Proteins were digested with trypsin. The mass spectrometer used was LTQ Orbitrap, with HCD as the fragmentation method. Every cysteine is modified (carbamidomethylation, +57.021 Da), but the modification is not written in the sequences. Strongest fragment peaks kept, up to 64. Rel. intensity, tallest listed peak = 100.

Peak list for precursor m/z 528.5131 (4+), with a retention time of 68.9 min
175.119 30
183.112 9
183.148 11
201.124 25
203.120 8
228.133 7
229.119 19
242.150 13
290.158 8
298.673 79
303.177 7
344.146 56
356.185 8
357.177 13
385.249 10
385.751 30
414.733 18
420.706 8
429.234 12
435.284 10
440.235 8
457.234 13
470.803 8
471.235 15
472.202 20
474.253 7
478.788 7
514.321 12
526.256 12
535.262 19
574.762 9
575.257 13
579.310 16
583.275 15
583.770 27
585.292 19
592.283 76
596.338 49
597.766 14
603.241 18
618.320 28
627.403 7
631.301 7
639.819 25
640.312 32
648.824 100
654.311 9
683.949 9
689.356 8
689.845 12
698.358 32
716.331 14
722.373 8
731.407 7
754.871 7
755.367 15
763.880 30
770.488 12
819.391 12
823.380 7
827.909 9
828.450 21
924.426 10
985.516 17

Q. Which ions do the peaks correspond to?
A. 175.119 -> y1+; 201.124 -> a2+; 228.133 -> internal-LN; 229.119 -> b2+; 242.150 -> internal-LQ; 290.158 -> y4-NH3++; 298.673 -> y4++; 303.177 -> y2+; 344.146 -> b3+; 356.185 -> y5++; 357.177 -> y8+++; 420.706 -> y6++; 429.234 -> a4+; 457.234 -> b4+; 471.235 -> y7++; 472.202 -> internal-DDLQ; 526.256 -> y8-H2O++; 535.262 -> y8++; 579.310 -> y4-NH3+; 583.275 -> y9-H2O++; 583.770 -> y9-NH3++; 585.292 -> b5+; 592.283 -> y9++; 596.338 -> y4+; 639.819 -> y10-H2O++; 640.312 -> y10-NH3++; 648.824 -> y10++; 689.356 -> y11-H2O++; 689.845 -> y11-NH3++; 698.358 -> y11++; 716.331 -> b6+; 754.871 -> y12-H2O++; 755.367 -> y12-NH3++; 763.880 -> y12++; 819.391 -> y13-NH3++; 823.380 -> y6-NH3+; 827.909 -> y13++; 924.426 -> y7-NH3+

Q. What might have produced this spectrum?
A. IDDLQMVLNQTEDHRQR [high, 99%]

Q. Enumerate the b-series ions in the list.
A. b2, b3, b4, b5 and b6.

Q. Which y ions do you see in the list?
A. y1, y2, y4, y5, y6, y7, y8, y9, y10, y11, y12 and y13.